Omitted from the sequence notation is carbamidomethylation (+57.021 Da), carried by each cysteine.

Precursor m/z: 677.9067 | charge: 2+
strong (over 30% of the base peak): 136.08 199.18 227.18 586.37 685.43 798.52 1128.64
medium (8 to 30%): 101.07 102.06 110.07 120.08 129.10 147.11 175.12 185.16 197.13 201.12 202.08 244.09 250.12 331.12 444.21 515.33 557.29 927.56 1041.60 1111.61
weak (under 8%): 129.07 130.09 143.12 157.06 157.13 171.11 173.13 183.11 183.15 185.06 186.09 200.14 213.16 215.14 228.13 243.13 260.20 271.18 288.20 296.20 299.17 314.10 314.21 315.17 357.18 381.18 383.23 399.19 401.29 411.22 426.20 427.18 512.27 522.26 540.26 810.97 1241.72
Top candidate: not identified

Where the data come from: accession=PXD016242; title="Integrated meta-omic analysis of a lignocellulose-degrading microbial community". Sample conditions: organism: SEM1b microbial consortium (Ruminiclostridium thermocellum, Coprothermobacter proteolyticus, Methanothermobacter thermautotrophicus and others); material: cells from culture; medium: spruce cellulose medium; time: 13 h. The protease here was trypsin. MS2 spectra: HCD, acquired on Q Exactive.